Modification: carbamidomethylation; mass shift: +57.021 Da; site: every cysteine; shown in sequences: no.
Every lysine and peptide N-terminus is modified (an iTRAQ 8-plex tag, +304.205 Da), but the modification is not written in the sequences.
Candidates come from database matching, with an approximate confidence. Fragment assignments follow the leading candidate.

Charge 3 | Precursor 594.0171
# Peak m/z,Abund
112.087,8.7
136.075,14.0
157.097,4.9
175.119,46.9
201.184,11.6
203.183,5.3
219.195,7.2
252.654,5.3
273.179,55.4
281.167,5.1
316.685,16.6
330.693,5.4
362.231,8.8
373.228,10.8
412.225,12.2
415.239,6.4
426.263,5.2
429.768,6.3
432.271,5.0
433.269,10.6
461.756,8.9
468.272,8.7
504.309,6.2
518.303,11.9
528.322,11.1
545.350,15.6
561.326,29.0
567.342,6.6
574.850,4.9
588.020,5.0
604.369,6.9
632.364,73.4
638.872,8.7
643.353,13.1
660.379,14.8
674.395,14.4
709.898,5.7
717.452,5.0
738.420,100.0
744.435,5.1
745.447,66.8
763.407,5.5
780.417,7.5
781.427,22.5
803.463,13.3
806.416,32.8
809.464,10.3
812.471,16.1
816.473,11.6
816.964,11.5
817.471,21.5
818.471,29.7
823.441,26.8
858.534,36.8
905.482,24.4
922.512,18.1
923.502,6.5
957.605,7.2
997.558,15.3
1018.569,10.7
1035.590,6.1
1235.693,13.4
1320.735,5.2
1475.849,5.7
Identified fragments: b5 (632.364) | b6 (745.447) | y4^2 (273.179) | y1 (175.119) | b7 (858.534) | y6-NH3 (806.416) | b4 (561.326) | y6 (823.441) | y7-NH3 (905.482) | y7 (922.512) | y4 (545.350) | y5 (660.379) | y12^2 (674.395) | imm Y (136.075) | b10 (1235.693) | b13^2 (803.463) | y5-NH3 (643.353) | y6^2 (412.225) | y8^2 (518.303) | y4-NH3 (528.322) | y8-NH3 (1018.569) | b2 (433.269) | y7^2 (461.756) | b1 (362.231) | y11^2 (638.872) | imm R-NH3 (112.087) | b8 (957.605) | a5 (604.369) | y3-NH3 (415.239) | b3 (504.309) | y8 (1035.590) | y13^2 (709.898) | y5^2 (330.693) | prec-H2O^3 (588.020) | y3 (432.271) | a6 (717.452) | y9^2 (574.850)
Suggested sequence: GAAGALLVYDITRR
Posterior probability: 99%
Formula: C72[13C]7H134N23[15N]O22 | Monoisotopic mass: 1779.0310 Da | Precursor error: -0.8 ppm | Matched intensity: 64% | Protein match: Uncharacterized protein (Rab2, B7G5M5) | Organism: Phaeodactylum tricornutum | Neutral mass: 1779.029 Da | Order taken from the database: T12-R13

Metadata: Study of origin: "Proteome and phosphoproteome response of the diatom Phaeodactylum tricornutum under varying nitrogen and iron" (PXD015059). The sample analysed here came from Phaeodactylum tricornutum. Conditions of this sample: material: cells. Peptides were produced with trypsin as the protease. Instrument of acquisition: LTQ Orbitrap Velos.